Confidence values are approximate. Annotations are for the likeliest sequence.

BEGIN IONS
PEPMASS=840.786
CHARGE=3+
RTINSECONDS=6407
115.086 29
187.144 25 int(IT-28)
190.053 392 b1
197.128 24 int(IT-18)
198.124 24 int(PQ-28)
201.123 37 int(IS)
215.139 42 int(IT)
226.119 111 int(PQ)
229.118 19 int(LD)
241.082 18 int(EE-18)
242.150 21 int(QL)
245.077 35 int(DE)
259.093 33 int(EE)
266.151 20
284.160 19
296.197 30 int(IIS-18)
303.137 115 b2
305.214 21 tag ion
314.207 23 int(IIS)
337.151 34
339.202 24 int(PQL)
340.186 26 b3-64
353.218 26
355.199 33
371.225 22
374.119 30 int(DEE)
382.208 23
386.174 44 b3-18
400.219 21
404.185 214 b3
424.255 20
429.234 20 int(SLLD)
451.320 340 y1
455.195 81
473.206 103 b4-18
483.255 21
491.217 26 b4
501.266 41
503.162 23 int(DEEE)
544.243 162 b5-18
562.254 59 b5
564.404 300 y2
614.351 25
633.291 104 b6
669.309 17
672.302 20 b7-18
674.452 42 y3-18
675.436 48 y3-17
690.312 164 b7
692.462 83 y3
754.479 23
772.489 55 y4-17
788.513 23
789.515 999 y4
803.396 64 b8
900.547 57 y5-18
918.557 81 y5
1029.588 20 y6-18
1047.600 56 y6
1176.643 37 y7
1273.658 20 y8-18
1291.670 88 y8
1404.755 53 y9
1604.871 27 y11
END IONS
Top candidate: [Acetyl]-M[Oxidation]ITSAAGIISLLDEEEPQLK[TMTpro] - 99%
Molecular formula: C104[13C]7H187N23[15N]2O38S; Theoretical neutral mass: 2519.3365 Da; Intensity explained: 90%; Bond coverage: 18 of 19; From protein: 26S proteasome non-ATPase regulatory subunit 1 (Psmd1, O88761); Protein positions: 1-20; Taxon: Rattus norvegicus; Measured neutral mass: 2519.336 Da; Order taken from the database: S10-L11

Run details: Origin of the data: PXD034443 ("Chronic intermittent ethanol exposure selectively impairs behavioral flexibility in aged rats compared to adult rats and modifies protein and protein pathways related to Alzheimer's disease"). The sample originates from Rattus norvegicus. Sample details: material: hippocampus; time: young adult (8 weeks old at start); tmt mix: ethanol gavage and water gavage rats; fraction: 18. The digest was prepared with trypsin. Spectrometer: Q Exactive HF.